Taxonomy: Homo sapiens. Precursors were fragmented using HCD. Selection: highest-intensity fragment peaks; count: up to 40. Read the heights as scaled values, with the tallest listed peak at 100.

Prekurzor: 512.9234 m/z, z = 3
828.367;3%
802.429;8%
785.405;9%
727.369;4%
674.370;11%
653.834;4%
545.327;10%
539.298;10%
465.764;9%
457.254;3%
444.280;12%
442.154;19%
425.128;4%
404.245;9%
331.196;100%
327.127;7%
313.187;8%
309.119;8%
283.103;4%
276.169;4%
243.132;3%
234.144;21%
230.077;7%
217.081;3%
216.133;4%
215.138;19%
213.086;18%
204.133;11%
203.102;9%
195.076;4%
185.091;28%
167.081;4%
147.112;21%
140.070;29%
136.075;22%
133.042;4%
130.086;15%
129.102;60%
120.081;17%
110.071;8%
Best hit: ETNDFKQETLPSK (99%)
Elemental formula: C66H105N17O25; Monoisotopic mass: 1535.7468 Da; Mass error: +1.1 ppm; Intensity explained: 79%; Bond coverage: 10 of 12; Protein's organism: Homo sapiens; Observed mass: 1535.748 Da; Residues the ladder does not order: E1-T2, N3-D4
Annotated peaks:
828.367;3% (unknown)
802.429;8% (y7)
785.405;9% (y7-NH3)
727.369;4% (unknown)
674.370;11% (y6)
653.834;4% (y11^2)
545.327;10% (y5)
539.298;10% (y9^2)
465.764;9% (y8^2)
457.254;3% (y8-NH3^2)
444.280;12% (y4)
442.154;19% (b4-H2O)
425.128;4% (unknown)
404.245;9% (unknown)
331.196;100% (y3)
327.127;7% (b3-H2O)
313.187;8% (y3-H2O)
309.119;8% (unknown)
283.103;4% (unknown)
276.169;4% (internal FK)
243.132;3% (unknown)
234.144;21% (y2)
230.077;7% (internal ND)
217.081;3% (unknown)
216.133;4% (y2-H2O)
215.138;19% (internal TL)
213.086;18% (b2-H2O)
204.133;11% (unknown)
203.102;9% (a2)
195.076;4% (unknown)
185.091;28% (internal PS)
167.081;4% (internal PS-H2O)
147.112;21% (y1)
140.070;29% (unknown)
136.075;22% (unknown)
133.042;4% (unknown)
130.086;15% (y1-NH3)
129.102;60% (y1-H2O)
120.081;17% (imm(F))
110.071;8% (unknown)